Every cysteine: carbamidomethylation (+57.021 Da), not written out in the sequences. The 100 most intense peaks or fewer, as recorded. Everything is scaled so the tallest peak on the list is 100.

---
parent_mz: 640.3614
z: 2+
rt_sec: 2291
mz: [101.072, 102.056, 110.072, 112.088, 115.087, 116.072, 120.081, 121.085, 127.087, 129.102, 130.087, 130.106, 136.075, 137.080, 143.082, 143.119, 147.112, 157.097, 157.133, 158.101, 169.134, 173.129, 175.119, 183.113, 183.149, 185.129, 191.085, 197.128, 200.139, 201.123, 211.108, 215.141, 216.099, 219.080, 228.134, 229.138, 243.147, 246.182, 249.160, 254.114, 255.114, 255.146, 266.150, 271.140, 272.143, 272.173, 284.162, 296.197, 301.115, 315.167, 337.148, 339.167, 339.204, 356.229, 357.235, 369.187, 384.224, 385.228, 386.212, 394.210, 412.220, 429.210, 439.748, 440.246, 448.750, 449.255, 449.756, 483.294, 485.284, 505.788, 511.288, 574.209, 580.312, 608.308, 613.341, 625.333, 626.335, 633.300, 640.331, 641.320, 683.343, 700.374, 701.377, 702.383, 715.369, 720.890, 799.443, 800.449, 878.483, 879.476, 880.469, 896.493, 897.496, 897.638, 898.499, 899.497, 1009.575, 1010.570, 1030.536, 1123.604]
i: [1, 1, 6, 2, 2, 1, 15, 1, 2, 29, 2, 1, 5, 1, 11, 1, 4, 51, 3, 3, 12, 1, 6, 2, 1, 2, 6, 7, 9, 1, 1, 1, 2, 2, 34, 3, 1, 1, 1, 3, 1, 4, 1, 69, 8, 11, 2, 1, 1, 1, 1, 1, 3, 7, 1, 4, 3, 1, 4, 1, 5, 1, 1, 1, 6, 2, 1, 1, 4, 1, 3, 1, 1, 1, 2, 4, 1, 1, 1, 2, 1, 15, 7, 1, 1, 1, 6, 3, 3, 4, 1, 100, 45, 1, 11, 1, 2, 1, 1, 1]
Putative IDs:
* [Carbamyl]-LNIPVSQVNPR	99%
Mods: carbamylation on the N-terminus; Formula: C55H94N18O17; Theoretical neutral mass: 1278.7044 Da; Error: +3.0 ppm; Intensity explained: 84%; Bonds covered: 10 of 10; Neutral mass: 1278.708 Da; Residues whose order the peaks leave open: none
Peak assignments:
ion	m/z
Q immonium	101.07
R-NH3 immonium	112.09
a1	129.10
a1 M+1	130.11
b1	157.10
b1 M+1	158.10
int. PV-CO	169.13
y1	175.12
int. PV	197.13
int. NI-CO	200.14
int. SQ	216.10
int. NI	228.13
int. NI M+1	229.14
a2	243.15
b2-NH3	254.11
y2-NH3	255.15
int. PVS-H2O	266.15
b2	271.14
b2 M+1	272.14
y2	272.17
int. PVS	284.16
int. VSQ	315.17
a3	356.23
a3 M+1	357.24
y3-NH3	369.19
b3	384.22
b3 M+1	385.23
y3	386.21
int. PVSQ	412.22
int. SQVN	429.21
y8-H2O^2	439.75
y8-H2O^2 M+1	440.25
y8^2	448.75
y8^2 M+1	449.26
y8^2 M+2	449.76
y4	485.28
int. PVSQV	511.29
y5	613.34
int. PVSQVN	625.33
int. PVSQVN M+1	626.34
y6-NH3	683.34
y6	700.37
y6 M+1	701.38
y6 M+2	702.38
y7	799.44
y7 M+1	800.45
y8-H2O	878.48
y8-NH3	879.48
y8	896.49
y8 M+1	897.50
y8 M+2	898.50
y8 M+3	899.50
y9	1009.58
y9 M+1	1010.57

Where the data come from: Sample from Homo sapiens. Sample conditions: material: lung tissue; clinical group: lung squamous cell carcinoma tumor; method: label-free LC-MS/MS, Q Exactive, basic reversed-phase fractionation; fraction: bRPLC fraction 08. Digestion enzyme: trypsin. The fragments were produced by HCD.